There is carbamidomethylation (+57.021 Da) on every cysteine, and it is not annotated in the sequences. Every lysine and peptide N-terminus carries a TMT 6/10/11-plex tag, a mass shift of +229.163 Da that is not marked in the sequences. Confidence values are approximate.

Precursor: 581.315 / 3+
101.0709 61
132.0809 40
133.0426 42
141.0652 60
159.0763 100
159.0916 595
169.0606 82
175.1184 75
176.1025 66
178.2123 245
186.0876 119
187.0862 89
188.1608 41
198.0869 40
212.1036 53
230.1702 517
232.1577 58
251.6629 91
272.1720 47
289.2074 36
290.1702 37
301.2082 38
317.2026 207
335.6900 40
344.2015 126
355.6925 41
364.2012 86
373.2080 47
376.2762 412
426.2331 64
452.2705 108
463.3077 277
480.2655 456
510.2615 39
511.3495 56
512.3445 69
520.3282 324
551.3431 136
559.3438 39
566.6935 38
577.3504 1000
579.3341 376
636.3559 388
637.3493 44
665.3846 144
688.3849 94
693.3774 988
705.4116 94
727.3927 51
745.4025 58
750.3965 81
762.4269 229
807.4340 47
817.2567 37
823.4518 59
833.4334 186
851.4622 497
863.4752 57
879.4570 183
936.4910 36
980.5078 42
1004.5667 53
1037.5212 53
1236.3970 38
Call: SYVGGWTGQGGSK (confidence 99%)
Formula: C72[13C]8H122N18[15N]2O23
Calculated monoisotopic mass: 1740.9201 Da
Bonds covered: 12 of 12
Organism: Mus musculus
Precursor neutral mass: 1740.923 Da
Termini: one end was not made by the enzyme
Fragment ions: y1 376.2762, y2 463.3077, y2++ 232.1577, y3 520.3282, y4 577.3504, y5 705.4116, y6 762.4269, y7 863.4752, b1 317.2026, b2 480.2655, b3 579.3341, b4 636.3559, b5 693.3774, b6 879.4570, b7 980.5078, b8 1037.5212, y3-H2O++ 251.6629, y4-H2O 559.3438, y5-NH3 688.3849, y5-H2O++ 344.2015, y6-NH3 745.4025, y6-NH3++ 373.2080, a1 289.2074, a2 452.2705, a3 551.3431, a5 665.3846, a6 851.4622, internal TG-H2O 141.0652, internal TG 159.0763, internal GQ 186.0876, immonium Q 101.0709, immonium W 159.0916, tag ion 230.1702

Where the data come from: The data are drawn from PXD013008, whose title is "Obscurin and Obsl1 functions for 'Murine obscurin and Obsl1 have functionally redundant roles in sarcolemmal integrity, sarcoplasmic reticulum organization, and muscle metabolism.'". Species: Mus musculus. The sample: run type: fraction series; material: tibialis anterior muscle. Digestion was done with trypsin. How were the spectra acquired? On LTQ Orbitrap Elite, using HCD.